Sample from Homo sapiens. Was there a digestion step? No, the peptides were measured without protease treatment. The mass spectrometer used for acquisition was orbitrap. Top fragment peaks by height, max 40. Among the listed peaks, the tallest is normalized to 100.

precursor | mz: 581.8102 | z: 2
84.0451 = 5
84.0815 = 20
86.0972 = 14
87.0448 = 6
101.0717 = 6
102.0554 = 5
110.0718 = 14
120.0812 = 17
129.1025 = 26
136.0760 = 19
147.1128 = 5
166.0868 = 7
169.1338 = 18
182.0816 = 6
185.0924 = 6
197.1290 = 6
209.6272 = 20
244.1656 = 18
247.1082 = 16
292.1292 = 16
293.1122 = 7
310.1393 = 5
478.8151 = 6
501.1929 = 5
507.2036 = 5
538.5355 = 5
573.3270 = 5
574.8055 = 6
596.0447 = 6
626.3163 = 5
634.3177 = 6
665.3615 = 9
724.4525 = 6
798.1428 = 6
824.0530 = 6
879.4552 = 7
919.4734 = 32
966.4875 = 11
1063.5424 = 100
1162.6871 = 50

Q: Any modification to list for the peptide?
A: No reportable modification.

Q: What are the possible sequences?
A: VPSDVQKVQY (0.99)

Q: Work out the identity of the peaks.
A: [(84.0451, "imm(Q-NH3)"), (84.0815, "imm(K-NH3)"), (101.0717, "imm(Q)"), (136.0760, "imm(Y)"), (169.1338, "a2"), (182.0816, "y1"), (197.1290, "b2"), (292.1292, "y2-H2O"), (293.1122, "y2-NH3"), (310.1393, "y2"), (626.3163, "b6"), (665.3615, "y5"), (879.4552, "y7"), (966.4875, "y8"), (1063.5424, "y9")]